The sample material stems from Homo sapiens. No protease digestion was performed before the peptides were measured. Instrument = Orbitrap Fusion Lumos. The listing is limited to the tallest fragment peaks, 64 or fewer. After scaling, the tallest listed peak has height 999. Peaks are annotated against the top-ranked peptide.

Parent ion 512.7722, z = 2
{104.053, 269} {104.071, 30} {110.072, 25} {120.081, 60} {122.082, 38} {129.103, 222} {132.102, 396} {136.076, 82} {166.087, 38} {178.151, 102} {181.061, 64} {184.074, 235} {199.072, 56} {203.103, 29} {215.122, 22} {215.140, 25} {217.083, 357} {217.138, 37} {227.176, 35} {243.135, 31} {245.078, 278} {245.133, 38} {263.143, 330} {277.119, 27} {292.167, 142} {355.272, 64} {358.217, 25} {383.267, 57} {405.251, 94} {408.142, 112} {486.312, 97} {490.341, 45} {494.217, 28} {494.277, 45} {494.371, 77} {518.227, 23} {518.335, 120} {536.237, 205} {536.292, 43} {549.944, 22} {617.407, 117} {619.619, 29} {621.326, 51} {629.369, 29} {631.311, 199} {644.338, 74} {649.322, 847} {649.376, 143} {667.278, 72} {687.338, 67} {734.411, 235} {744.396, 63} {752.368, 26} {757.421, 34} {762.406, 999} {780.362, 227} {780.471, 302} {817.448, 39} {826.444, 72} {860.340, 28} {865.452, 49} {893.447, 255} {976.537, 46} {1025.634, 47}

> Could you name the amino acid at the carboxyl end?
Leucine or isoleucine [L/I].

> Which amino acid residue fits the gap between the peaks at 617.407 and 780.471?
The spacing of 163.064 matches tyrosine (Y), whose residue mass is 163.063.

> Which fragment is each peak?
132.102: y1 +L | 263.143: y2 +M | 617.407: y5 +KII | 780.471: y6 +Y | 245.078: b2 +DE | 408.142: b3 +Y | 536.237: b4 +K | 649.322: b5 +I | 762.406: b6 +I | 893.447: b7 +M | 245.133: y2-H2O | 358.217: y3-H2O | 518.227: b4-H2O | 631.311: b5-H2O | 744.396: b6-H2O | 217.083: a2 | 621.326: a5 | 734.411: a6 | 865.452: a7 | 227.176: int. II | 292.167: int. YK | 355.272: int. KII | 405.251: int. YKI | 486.312: int. KIIM | 518.335: int. YKII | 104.053: immonium M | 136.076: immonium Y

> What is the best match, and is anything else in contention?
DEYKIIML, 0.99

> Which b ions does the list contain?
b2, b3, b4, b5, b6 and b7.